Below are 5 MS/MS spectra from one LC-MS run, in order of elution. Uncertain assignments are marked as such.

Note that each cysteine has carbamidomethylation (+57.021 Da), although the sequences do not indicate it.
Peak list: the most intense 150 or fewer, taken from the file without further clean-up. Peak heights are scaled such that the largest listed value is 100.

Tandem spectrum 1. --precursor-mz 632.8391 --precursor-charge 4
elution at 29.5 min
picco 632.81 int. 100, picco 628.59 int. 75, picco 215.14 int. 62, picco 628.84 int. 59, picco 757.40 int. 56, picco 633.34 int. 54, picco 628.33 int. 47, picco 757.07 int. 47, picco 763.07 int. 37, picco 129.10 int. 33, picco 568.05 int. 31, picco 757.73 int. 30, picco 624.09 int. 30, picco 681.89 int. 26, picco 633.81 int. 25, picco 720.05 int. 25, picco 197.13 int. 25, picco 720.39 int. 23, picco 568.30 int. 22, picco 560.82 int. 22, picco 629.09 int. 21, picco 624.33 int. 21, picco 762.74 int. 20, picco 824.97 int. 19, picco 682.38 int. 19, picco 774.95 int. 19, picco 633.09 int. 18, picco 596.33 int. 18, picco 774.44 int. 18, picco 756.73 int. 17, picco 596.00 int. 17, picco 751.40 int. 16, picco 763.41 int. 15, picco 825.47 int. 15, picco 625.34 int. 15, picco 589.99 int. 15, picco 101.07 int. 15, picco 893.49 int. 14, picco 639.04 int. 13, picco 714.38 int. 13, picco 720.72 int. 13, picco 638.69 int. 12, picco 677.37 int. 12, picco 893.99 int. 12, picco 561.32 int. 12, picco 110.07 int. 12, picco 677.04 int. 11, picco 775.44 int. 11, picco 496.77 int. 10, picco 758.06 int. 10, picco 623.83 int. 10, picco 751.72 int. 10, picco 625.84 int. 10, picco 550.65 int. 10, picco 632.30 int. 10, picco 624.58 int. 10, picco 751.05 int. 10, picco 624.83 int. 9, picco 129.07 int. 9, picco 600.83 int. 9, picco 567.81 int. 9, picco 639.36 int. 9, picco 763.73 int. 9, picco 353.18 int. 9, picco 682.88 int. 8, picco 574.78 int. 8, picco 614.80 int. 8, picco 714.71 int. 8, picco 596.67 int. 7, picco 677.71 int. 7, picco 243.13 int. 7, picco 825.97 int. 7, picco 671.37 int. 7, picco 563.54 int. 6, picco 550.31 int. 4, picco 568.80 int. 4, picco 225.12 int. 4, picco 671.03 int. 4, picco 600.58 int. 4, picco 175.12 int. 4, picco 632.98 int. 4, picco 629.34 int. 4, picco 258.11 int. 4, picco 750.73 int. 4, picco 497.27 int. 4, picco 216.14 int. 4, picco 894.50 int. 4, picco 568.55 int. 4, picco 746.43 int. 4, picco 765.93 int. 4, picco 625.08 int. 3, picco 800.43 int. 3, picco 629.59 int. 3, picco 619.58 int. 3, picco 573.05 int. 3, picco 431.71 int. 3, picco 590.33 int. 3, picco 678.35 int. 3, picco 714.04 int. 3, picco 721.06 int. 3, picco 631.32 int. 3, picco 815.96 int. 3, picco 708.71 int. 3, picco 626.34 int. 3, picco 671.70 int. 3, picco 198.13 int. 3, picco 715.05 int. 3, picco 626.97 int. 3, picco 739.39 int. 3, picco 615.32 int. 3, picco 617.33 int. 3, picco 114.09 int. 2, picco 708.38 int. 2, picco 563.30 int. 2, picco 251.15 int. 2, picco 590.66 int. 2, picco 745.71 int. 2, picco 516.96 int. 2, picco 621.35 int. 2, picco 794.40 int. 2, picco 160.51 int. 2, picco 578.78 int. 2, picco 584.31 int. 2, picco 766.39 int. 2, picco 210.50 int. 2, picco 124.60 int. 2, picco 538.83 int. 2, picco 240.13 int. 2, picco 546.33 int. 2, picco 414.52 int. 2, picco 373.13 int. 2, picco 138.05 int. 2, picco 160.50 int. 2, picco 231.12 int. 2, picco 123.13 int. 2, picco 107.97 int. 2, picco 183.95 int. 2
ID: EIQEDKHTGKLEKPRPSVSHGR (prob. 99%)
Mods: none
Theoretical neutral mass: 2527.3255 Da
Mass error: +0.7 ppm
Protein's organism: Homo sapiens
Fragment ions:
| m/z | ion |
|---|---|
| 101.07 | imm(Q) |
| 110.07 | imm(H) |
| 175.12 | y1 |
| 215.14 | a2 |
| 216.14 | a2 M+1 |
| 225.12 | b2-H2O |
| 243.13 | b2 |
| 258.11 | internal QE |
| 353.18 | b3-H2O |
| 373.13 | internal QED |
| 431.71 | b7-H2O++ |
| 496.77 | y9++ |
| 497.27 | y9++ M+1 |
| 550.31 | y15+++ |
| 560.82 | y10++ |
| 574.78 | b10-H2O++ |
| 596.00 | y16+++ |
| 596.33 | y16+++ M+1 |
| 596.67 | y16+++ M+2 |
| 600.58 | y21++++ |
| 600.83 | y21++++ M+1 |
| 624.33 | y6-H2O |
| 625.34 | y11++ |
| 625.84 | y11++ M+1 |
| 626.34 | y11++ M+2 |
| 628.33 | parent-H2O++++ |
| 628.59 | parent-NH3++++ |
| 628.84 | parent-NH3++++ M+1 |
| 629.09 | parent-NH3++++ M+2 |
| 629.34 | parent-NH3++++ M+3 |
| 638.69 | y17+++ |
| 677.04 | y18+++ |
| 677.37 | y18+++ M+1 |
| 681.89 | y12++ |
| 682.38 | y12++ M+1 |
| 682.88 | y12++ M+2 |
| 720.05 | y19+++ |
| 720.39 | y19+++ M+1 |
| 720.72 | y19+++ M+2 |
| 721.06 | y19+++ M+3 |
| 739.39 | y7 |
| 762.74 | y20+++ |
| 763.07 | y20+++ M+1 |
| 763.41 | y20+++ M+2 |
| 765.93 | y14-NH3++ |
| 766.39 | b20+++ |
| 774.44 | y14++ |
| 774.95 | y14++ M+1 |
| 800.43 | y21+++ |
| 815.96 | y15-H2O++ |
| 824.97 | y15++ |
| 825.47 | y15++ M+1 |
| 825.97 | y15++ M+2 |
| 893.49 | y16++ |
| 893.99 | y16++ M+1 |

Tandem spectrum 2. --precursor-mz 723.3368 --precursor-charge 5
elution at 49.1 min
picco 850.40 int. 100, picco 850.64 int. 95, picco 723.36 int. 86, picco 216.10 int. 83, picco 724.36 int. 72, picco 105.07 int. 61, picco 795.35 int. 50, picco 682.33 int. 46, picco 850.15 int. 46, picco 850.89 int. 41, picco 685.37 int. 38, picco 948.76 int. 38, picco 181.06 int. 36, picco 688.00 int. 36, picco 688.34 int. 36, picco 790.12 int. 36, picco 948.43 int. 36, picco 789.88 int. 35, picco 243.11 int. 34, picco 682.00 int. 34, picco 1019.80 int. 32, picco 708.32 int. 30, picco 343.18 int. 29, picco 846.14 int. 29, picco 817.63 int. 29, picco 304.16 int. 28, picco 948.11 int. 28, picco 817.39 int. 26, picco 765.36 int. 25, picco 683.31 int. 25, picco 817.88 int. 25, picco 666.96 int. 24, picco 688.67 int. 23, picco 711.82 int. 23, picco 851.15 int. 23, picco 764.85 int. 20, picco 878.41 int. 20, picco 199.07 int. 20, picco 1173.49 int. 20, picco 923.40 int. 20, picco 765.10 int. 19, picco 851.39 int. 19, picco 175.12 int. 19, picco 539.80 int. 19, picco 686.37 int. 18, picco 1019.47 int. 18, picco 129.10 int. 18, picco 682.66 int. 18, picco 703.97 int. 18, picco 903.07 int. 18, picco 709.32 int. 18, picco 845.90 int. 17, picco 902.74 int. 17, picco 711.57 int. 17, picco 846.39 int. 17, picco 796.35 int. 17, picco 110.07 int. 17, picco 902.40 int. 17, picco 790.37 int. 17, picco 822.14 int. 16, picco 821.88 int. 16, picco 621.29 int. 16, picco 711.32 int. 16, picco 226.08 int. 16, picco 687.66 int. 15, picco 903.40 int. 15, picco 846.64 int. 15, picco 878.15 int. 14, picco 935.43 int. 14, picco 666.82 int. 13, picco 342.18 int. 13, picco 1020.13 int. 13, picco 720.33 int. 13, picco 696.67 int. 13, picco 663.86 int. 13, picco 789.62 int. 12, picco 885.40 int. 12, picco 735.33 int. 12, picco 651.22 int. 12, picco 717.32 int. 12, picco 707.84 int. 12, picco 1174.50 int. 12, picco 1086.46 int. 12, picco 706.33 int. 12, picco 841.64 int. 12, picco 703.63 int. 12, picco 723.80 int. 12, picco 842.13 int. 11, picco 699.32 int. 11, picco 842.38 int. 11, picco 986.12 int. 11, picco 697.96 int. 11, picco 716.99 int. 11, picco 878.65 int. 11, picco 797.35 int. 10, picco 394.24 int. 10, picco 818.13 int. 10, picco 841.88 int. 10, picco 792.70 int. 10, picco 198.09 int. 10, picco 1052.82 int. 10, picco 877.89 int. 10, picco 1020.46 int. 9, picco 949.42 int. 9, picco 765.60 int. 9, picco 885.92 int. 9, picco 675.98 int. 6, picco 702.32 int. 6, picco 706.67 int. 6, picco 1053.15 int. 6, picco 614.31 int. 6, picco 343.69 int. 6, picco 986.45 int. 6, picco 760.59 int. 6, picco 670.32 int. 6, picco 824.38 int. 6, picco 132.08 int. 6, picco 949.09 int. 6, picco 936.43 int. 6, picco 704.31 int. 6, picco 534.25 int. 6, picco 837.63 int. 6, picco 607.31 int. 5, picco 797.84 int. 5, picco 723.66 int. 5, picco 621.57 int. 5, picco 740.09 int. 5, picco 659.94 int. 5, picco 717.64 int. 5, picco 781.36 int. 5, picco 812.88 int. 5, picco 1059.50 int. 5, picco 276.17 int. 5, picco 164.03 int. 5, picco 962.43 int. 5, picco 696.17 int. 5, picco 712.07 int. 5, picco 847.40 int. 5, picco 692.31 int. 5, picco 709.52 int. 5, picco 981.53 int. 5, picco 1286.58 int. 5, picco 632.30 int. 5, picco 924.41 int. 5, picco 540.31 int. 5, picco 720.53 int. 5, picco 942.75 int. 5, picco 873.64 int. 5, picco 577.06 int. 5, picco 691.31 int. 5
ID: SQNQVTIHSQDQEHGHKEN[+0.9840]KISYQSSSTEER (prob. 75%); else SQN[+0.9840]QVTIHSQDQEHGHKENKISYQSSSTEER (prob. 5%)
These differ only in where the modification sits.
Protein's organism: Homo sapiens
Fragment ions, taking the likeliest candidate:
| m/z | ion |
|---|---|
| 110.07 | imm(H) |
| 175.12 | y1 |
| 198.09 | b2-H2O |
| 199.07 | b2-NH3 |
| 216.10 | b2 |
| 304.16 | y2 |
| 342.18 | internal NQV |
| 534.25 | y4 |
| 621.29 | y5 |
| 699.32 | y12-NH3++ |
| 707.84 | y12++ |
| 708.32 | y6 |
| 709.32 | y6 M+1 |
| 765.36 | y13++ |
| 795.35 | y7 |
| 796.35 | y7 M+1 |
| 797.35 | y7 M+2 |
| 885.40 | y15-NH3++ |
| 902.40 | y23+++ |
| 902.74 | y23+++ M+1 |
| 903.07 | y23+++ M+2 |
| 903.40 | y23+++ M+3 |
| 923.40 | y8 |
| 924.41 | y8 M+1 |
| 948.11 | y24+++ |
| 1019.47 | y26+++ |
| 1059.50 | y18++ |
| 1086.46 | y9 |
| 1173.49 | y10 |
| 1174.50 | y10 M+1 |
| 1286.58 | y11 |

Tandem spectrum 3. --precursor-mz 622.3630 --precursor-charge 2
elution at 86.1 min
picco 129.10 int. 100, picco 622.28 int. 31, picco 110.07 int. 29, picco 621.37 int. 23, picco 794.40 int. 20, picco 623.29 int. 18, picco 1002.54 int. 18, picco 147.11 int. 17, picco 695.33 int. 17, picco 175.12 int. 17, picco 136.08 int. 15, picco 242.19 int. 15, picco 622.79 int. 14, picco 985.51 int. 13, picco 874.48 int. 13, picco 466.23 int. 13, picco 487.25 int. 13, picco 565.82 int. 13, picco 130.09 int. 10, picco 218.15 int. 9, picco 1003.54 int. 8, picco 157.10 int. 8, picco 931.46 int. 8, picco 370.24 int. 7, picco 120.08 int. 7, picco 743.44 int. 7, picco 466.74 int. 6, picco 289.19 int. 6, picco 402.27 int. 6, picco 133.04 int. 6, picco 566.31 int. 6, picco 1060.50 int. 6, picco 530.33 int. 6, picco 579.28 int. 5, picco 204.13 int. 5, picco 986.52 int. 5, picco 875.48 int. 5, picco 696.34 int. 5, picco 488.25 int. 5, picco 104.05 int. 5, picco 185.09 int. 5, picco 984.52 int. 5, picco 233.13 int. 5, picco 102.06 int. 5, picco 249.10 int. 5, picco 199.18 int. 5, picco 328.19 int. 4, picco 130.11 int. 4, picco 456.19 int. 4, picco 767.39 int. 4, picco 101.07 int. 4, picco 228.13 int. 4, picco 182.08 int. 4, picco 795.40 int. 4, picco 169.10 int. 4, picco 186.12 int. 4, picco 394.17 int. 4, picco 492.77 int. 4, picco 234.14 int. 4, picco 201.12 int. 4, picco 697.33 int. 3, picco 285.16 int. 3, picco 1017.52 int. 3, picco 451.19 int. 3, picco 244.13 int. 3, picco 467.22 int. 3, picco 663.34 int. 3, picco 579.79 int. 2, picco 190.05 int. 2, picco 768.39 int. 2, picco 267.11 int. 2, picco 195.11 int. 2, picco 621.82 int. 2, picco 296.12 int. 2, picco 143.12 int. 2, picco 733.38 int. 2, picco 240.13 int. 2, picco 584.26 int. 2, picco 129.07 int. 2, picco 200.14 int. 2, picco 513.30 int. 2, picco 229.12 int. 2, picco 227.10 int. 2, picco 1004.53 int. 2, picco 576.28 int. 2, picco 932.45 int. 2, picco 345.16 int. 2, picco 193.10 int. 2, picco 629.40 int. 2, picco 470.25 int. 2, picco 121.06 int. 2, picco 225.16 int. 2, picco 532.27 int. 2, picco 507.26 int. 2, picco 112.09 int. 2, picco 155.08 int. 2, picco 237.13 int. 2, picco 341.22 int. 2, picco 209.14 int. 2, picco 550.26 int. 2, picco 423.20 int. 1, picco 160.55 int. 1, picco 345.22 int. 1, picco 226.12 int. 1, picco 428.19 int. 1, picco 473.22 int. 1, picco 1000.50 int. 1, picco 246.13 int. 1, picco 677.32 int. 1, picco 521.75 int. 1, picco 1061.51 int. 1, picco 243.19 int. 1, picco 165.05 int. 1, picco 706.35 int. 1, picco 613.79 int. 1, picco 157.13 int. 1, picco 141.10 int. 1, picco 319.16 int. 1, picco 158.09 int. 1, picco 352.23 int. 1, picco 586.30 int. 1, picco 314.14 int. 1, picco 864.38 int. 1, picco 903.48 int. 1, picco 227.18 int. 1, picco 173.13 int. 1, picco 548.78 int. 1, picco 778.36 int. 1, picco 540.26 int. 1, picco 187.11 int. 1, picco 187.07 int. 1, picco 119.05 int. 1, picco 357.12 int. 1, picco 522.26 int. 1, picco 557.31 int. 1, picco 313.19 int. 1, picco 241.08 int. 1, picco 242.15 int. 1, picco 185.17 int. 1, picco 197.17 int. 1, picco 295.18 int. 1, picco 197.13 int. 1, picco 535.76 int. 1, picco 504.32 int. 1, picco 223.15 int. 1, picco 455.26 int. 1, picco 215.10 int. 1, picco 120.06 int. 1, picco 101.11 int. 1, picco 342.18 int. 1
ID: LKQMNVQLAAK (prob. 99%)
Mods: none
Theoretical neutral mass: 1242.7118 Da
Mass error: -0.3 ppm
Protein's organism: Homo sapiens
Fragment ions:
| m/z | ion |
|---|---|
| 101.07 | imm(Q) |
| 101.11 | imm(K) |
| 104.05 | imm(M) |
| 129.10 | y1-H2O |
| 130.09 | y1-NH3 |
| 130.11 | y1-H2O M+1 |
| 147.11 | y1 |
| 200.14 | y2-H2O |
| 201.12 | y2-NH3 |
| 218.15 | y2 |
| 225.16 | b2-NH3 |
| 242.19 | b2 |
| 243.19 | b2 M+1 |
| 289.19 | y3 |
| 313.19 | internal QLA |
| 341.22 | internal VQL |
| 345.16 | internal MNV |
| 352.23 | b3-H2O |
| 370.24 | b3 |
| 402.27 | y4 |
| 455.26 | internal NVQL |
| 473.22 | internal QMNV |
| 513.30 | y5-NH3 |
| 530.33 | y5 |
| 557.31 | y10-NH3++ |
| 565.82 | y10++ |
| 629.40 | y6 |
| 743.44 | y7 |
| 874.48 | y8 |
| 875.48 | y8 M+1 |
| 985.51 | y9-NH3 |
| 986.52 | y9-NH3 M+1 |
| 1002.54 | y9 |
| 1003.54 | y9 M+1 |
Another precursor seems to contribute: LNNNHLPNSGEAIPADGK (3+), giving y2 204.13, b2 228.13, y3 319.16, b3 342.18, y5 487.25, b10 1061.51

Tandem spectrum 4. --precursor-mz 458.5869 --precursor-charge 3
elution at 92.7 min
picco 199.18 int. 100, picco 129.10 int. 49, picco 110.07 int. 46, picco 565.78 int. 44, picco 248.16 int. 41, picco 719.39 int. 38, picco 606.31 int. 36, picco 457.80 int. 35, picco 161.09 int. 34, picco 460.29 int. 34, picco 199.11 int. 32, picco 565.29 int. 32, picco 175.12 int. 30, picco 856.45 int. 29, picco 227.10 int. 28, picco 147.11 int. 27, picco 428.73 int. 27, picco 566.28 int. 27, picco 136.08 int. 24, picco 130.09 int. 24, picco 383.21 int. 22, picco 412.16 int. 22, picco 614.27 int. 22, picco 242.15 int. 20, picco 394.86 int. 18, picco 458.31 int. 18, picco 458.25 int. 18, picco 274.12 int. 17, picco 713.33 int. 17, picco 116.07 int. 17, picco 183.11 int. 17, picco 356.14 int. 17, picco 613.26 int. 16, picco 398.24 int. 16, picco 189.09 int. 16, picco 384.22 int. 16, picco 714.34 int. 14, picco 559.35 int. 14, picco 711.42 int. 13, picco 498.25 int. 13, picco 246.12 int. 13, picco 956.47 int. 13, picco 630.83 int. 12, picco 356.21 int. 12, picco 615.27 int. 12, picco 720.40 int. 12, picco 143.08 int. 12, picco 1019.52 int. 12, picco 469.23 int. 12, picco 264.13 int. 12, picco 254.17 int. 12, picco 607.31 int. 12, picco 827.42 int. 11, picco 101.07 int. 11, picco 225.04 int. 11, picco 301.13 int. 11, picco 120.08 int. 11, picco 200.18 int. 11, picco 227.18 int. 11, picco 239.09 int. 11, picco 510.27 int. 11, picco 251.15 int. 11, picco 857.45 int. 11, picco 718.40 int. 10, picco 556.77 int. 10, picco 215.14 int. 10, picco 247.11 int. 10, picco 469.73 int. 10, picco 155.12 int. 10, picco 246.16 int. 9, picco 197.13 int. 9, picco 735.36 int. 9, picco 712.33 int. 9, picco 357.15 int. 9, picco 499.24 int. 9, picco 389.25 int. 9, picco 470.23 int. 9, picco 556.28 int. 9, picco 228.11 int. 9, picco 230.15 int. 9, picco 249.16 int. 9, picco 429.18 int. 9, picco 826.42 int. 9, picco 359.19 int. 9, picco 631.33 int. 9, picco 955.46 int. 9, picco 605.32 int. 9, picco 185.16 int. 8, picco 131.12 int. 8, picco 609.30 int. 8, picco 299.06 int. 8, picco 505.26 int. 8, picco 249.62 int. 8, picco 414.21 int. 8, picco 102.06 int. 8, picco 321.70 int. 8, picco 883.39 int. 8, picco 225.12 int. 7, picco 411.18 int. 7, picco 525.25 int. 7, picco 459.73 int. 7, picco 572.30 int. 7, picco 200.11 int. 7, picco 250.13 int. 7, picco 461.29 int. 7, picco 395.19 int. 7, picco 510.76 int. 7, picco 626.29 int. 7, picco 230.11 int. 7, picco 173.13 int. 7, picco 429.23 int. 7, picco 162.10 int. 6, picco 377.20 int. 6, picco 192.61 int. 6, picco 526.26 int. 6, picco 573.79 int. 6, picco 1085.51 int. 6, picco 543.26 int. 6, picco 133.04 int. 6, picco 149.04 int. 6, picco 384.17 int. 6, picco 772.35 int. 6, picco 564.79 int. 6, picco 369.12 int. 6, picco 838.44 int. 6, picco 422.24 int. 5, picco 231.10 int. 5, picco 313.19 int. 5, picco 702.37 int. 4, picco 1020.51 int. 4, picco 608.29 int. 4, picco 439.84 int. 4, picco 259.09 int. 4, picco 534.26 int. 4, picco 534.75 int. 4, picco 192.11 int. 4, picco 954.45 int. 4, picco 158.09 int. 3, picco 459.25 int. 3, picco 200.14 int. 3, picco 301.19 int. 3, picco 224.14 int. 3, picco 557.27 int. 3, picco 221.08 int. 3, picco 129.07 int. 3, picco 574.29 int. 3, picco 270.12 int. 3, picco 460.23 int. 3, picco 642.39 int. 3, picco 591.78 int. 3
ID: LIQYHLTQQ[+0.9840]TK (prob. 90%); else LIQYHLTQ[+0.9840]QTK (prob. 10%)
These differ only in where the modification sits.
Mods: deamidation on Q9
Theoretical neutral mass: 1372.7351 Da
Mass error: +2.8 ppm
Protein's organism: Homo sapiens
Fragment ions, taking the likeliest candidate:
| m/z | ion |
|---|---|
| 101.07 | imm(Q) |
| 110.07 | imm(H) |
| 116.07 | y2-NH3++ |
| 129.10 | y1-H2O |
| 130.09 | y1-NH3 |
| 136.08 | imm(Y) |
| 147.11 | y1 |
| 199.18 | a2 |
| 200.18 | a2 M+1 |
| 227.18 | b2 |
| 230.15 | y2-H2O |
| 248.16 | y2 |
| 249.16 | y2 M+1 |
| 359.19 | y3-H2O |
| 377.20 | y3 |
| 414.21 | internal YHL |
| 428.73 | y7++ |
| 429.18 | internal QYH |
| 429.23 | y7++ M+1 |
| 505.26 | y4 |
| 510.27 | y8++ |
| 565.29 | y9-H2O++ |
| 565.78 | y9-NH3++ |
| 566.28 | y9-NH3++ M+1 |
| 606.31 | y5 |
| 607.31 | y5 M+1 |
| 630.83 | y10++ |
| 631.33 | y10++ M+1 |
| 702.37 | y6-NH3 |
| 719.39 | y6 |
| 720.40 | y6 M+1 |
| 838.44 | y7-H2O |
| 856.45 | y7 |
| 1019.52 | y8 |
| 1020.51 | y8 M+1 |

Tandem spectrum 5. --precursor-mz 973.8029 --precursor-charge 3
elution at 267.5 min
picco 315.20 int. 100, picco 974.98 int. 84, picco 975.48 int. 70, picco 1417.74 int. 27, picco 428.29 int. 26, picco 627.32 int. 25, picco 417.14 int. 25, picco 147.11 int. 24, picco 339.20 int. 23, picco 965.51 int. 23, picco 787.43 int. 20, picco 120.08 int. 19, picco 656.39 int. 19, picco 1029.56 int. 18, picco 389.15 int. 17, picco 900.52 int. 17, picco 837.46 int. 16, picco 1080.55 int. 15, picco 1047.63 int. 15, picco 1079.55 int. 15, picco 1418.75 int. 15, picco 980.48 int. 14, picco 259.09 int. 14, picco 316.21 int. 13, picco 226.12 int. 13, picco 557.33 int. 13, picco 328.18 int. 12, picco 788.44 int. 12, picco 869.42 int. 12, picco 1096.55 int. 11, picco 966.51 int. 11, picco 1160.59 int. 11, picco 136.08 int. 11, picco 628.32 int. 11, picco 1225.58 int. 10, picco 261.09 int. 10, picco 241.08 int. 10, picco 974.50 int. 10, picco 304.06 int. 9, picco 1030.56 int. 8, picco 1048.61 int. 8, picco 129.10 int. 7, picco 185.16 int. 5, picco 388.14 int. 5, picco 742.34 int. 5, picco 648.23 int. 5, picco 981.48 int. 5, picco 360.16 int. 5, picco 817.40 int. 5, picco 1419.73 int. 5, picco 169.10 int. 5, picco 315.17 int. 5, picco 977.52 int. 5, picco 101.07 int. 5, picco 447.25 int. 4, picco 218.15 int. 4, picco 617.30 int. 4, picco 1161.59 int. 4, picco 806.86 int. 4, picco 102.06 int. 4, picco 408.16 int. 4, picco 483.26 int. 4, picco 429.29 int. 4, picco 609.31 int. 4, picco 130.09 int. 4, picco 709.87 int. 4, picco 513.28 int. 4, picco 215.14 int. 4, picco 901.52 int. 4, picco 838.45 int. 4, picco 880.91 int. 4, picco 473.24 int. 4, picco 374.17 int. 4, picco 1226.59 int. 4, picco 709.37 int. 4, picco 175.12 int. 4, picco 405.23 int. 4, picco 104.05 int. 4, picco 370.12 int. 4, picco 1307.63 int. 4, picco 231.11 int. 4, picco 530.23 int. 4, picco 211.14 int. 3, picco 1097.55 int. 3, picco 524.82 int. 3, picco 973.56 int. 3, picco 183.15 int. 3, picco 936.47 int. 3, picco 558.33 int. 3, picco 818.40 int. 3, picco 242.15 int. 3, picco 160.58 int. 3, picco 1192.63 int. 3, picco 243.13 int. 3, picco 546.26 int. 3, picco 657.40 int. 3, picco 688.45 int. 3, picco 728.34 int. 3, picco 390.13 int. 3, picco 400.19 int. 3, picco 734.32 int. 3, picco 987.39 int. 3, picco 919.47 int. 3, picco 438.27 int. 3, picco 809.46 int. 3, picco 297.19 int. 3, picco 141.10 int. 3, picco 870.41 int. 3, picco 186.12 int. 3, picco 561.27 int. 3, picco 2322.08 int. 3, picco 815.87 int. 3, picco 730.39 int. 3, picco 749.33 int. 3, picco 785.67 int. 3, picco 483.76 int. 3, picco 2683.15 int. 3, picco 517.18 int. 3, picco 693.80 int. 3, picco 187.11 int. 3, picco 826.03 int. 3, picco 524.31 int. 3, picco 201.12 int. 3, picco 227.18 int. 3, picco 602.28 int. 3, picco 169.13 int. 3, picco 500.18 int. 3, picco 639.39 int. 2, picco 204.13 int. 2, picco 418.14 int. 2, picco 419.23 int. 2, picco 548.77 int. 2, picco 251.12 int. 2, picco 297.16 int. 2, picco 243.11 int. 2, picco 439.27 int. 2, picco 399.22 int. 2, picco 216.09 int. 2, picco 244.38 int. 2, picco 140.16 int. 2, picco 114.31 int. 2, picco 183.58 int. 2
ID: ENRINPLQMEEEEFMEIMVEIPAK (prob. 99%)
Mods: none
Theoretical neutral mass: 2918.3864 Da
Mass error: +0.2 ppm
Fragment ions:
| m/z | ion |
|---|---|
| 101.07 | imm(Q) |
| 102.06 | a1 |
| 104.05 | imm(M) |
| 120.08 | imm(F) |
| 129.10 | y1-H2O |
| 130.09 | y1-NH3 |
| 141.10 | internal PA-CO |
| 147.11 | y1 |
| 169.10 | internal PA |
| 183.15 | internal PL-CO |
| 201.12 | y2-NH3 |
| 211.14 | internal PL |
| 215.14 | internal EI-CO |
| 216.09 | a2 |
| 218.15 | y2 |
| 231.11 | internal MV |
| 241.08 | internal EE-H2O |
| 242.15 | internal LQ |
| 243.13 | internal EI |
| 259.09 | internal EE |
| 261.09 | internal ME |
| 297.19 | y3-H2O |
| 315.20 | y3 |
| 316.21 | y3 M+1 |
| 339.20 | internal PLQ |
| 360.16 | internal MVE |
| 370.12 | internal EEE-H2O |
| 374.17 | internal MEI |
| 388.14 | internal EEE |
| 389.15 | internal QME |
| 390.13 | internal MEE |
| 400.19 | b3 |
| 408.16 | internal EFM |
| 419.23 | b7++ |
| 428.29 | y4 |
| 429.29 | y4 M+1 |
| 438.27 | internal INPL |
| 473.24 | internal EIMV |
| 483.26 | b8++ |
| 483.76 | b8++ M+1 |
| 513.28 | b4 |
| 548.77 | b9++ |
| 557.33 | y5 |
| 558.33 | y5 M+1 |
| 609.31 | b5-H2O |
| 627.32 | b5 |
| 628.32 | b5 M+1 |
| 656.39 | y6 |
| 657.40 | y6 M+1 |
| 742.34 | b12++ |
| 787.43 | y7 |
| 788.44 | y7 M+1 |
| 806.86 | b13++ |
| 809.46 | a7 |
| 837.46 | b7 |
| 900.52 | y8 |
| 901.52 | y8 M+1 |
| 965.51 | b8 |
| 966.51 | b8 M+1 |
| 1029.56 | y9 |
| 1030.56 | y9 M+1 |
| 1096.55 | b9 |
| 1097.55 | b9 M+1 |
| 1160.59 | y10 |
| 1161.59 | y10 M+1 |
| 1225.58 | b10 |
| 1226.59 | b10 M+1 |

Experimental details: The sample was obtained from Homo sapiens. Conditions of this sample: material: ejaculated spermatozoa. Protease: trypsin. Fragmentation | HCD.